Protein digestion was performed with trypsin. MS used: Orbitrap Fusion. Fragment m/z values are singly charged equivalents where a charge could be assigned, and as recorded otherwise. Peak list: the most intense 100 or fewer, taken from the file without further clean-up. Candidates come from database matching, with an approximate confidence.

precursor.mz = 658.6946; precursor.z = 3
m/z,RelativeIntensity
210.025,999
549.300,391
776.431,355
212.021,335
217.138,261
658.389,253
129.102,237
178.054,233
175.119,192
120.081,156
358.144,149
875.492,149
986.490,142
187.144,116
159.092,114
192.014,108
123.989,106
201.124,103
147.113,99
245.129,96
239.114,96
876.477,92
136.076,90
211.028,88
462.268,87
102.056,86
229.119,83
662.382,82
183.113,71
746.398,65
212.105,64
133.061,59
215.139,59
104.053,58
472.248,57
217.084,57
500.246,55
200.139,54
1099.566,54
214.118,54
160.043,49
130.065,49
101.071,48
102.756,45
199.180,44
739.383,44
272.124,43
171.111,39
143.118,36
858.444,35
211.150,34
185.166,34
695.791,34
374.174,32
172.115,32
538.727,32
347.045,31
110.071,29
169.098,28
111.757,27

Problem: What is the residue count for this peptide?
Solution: Its length is 18 residues.

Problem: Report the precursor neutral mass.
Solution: Computed: 1973.062 Da. Method: (m/z − 1.00728) × 3.

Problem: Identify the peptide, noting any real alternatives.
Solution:
  MIELKNEGAIVNISSISR (0.99)

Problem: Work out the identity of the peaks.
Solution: 175.119 -> y1, 462.268 -> y4, 549.300 -> y5, 662.382 -> y6, 776.431 -> y7, 875.492 -> y8, 245.129 -> b2, 374.174 -> b3, 858.444 -> b7, 986.490 -> b9, 1099.566 -> b10, 217.138 -> a2, 102.056 -> E immonium, 104.053 -> M immonium